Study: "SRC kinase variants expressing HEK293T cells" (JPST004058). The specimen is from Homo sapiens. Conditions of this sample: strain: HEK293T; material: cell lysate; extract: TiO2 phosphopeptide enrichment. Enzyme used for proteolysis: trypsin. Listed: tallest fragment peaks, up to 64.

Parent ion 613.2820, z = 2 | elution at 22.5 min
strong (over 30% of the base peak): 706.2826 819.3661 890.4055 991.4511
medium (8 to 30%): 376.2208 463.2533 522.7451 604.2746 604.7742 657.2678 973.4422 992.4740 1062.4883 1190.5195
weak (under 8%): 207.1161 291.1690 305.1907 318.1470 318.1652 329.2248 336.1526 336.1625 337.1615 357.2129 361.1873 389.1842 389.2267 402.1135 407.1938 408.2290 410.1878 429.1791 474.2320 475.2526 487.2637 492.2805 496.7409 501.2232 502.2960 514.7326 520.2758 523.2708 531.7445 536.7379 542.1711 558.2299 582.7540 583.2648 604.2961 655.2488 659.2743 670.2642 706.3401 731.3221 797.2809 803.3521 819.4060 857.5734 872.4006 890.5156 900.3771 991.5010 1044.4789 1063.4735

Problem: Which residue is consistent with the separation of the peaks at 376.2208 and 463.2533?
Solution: The gap is 87.0325, which matches serine (S), residue mass 87.0320.

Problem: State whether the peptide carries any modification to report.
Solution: Yes. What should be reported: phosphorylation on Y6.

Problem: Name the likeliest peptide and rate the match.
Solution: YATALY(ph)SAASK 99%

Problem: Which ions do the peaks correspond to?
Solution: 376.2208 is y4, 463.2533 is y5 +S, 706.2826 is y6 +Y(ph), 819.3661 is y7 +L, 410.1878 is y7^2+, 890.4055 is y8 +A, 991.4511 is y9 +T, 1062.4883 is y10 +A, 531.7445 is y10^2+, 336.1526 is b3 +YAT, 407.1938 is b4 +A, 520.2758 is b5 +L, 872.4006 is y8-H2O, 973.4422 is y9-H2O, 1044.4789 is y10-H2O, 522.7451 is y10-H2O^2+, 318.1470 is b3-H2O, 389.1842 is b4-H2O, 207.1161 is a2, 492.2805 is a5, 604.2746 is p-H2O^2+, 604.7742 is p-NH3^2+, 357.2129 is ATAL internal

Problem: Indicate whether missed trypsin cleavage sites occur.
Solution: Zero missed sites.